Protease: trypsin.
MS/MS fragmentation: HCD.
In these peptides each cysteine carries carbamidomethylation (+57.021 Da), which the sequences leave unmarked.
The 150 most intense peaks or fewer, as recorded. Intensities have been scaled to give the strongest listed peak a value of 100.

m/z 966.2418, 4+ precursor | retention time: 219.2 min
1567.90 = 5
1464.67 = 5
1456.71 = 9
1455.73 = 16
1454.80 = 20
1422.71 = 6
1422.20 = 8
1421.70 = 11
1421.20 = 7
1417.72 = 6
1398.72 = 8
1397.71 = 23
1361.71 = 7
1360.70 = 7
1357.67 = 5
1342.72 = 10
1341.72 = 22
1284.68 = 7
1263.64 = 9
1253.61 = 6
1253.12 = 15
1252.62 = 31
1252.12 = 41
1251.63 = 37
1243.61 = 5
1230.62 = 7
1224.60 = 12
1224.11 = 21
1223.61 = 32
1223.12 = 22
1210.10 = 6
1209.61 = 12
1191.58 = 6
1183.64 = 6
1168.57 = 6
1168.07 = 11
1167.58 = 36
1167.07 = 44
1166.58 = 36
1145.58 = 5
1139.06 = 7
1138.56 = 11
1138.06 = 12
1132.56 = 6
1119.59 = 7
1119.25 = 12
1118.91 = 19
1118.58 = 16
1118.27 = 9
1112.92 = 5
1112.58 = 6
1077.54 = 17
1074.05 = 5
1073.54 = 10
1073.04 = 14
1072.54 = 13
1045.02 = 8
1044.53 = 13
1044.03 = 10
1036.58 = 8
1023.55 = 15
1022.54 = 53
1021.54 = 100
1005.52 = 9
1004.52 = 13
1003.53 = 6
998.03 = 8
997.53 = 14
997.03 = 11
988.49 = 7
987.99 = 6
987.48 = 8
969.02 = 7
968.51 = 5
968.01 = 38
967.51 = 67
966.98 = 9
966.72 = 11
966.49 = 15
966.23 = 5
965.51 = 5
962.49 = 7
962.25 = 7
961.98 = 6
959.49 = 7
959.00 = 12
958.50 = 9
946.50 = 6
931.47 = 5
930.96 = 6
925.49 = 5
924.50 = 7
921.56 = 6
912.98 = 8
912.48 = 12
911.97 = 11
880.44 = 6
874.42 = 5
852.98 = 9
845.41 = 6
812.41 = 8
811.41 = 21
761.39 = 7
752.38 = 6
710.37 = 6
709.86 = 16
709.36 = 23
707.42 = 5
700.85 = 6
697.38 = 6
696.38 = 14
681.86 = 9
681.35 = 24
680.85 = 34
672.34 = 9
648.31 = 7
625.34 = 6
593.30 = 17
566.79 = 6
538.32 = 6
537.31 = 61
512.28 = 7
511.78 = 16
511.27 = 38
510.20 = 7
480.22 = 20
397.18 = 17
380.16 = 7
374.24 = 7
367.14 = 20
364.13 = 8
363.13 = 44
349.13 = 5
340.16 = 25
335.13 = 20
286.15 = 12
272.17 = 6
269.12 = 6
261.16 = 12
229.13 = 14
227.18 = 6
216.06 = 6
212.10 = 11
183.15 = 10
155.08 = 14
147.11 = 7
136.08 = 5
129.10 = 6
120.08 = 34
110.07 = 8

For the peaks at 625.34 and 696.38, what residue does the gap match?
The gap is 71.04, which matches alanine (A), residue mass 71.04.

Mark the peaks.
110.07	imm H
120.08	imm F
129.10	y_1-H2O
147.11	y_1
155.08	GP internal
212.10	GPG internal
216.06	b_2
261.16	y_2
269.12	GPGG internal
286.15	ER internal
335.13	a_3
340.16	PGGQ internal
363.13	b_3
364.13	b_3 13C
374.24	y_3
510.20	b_4
511.27	y_9++
511.78	y_9++ 13C
512.28	y_9++ 13C2
566.79	y_10-NH3++
625.34	y_5
648.31	PIDANH internal
672.34	y_13-NH3++
680.85	y_13++
681.35	y_13++ 13C
681.86	y_13++ 13C2
696.38	y_6
697.38	y_6 13C
700.85	y_14-NH3++
709.36	y_14++
709.86	y_14++ 13C
710.37	y_14++ 13C2
811.41	y_7
812.41	y_7 13C
845.41	b_14++
912.48	y_35++++
958.50	y_29+++
961.98	prec-NH3++++
987.48	b_18++
987.99	b_18++ 13C
988.49	b_18++ 13C2
1003.53	y_9-H2O
1004.52	y_9-NH3
1005.52	y_9-NH3 13C
1021.54	y_9
1022.54	y_9 13C
1023.55	y_9 13C2
1044.03	b_19++
1044.53	b_19++ 13C
1045.02	b_19++ 13C2
1072.54	b_20++
1073.04	b_20++ 13C
1073.54	b_20++ 13C2
1074.05	b_20++ 13C3
1132.56	y_10-NH3
1138.06	b_21++
1138.56	b_21++ 13C
1139.06	b_21++ 13C2
1166.58	b_22++
1167.07	b_22++ 13C
1167.58	b_22++ 13C2
1168.07	b_22++ 13C3
1223.12	b_23++
1223.61	b_23++ 13C
1224.11	b_23++ 13C2
1224.60	b_23++ 13C3
1251.63	b_24++
1252.12	b_24++ 13C
1252.62	b_24++ 13C2
1253.12	b_24++ 13C3
1263.64	y_12
1360.70	y_13
1361.71	y_13 13C
1417.72	y_14
1421.20	b_28++
1421.70	b_28++ 13C
1422.20	b_28++ 13C2
1422.71	b_28++ 13C3

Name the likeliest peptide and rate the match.
- [Carbamyl]-GDFFPPERPQQLPHGLGGIGMGLGPGGQPIDANHLNK	very strong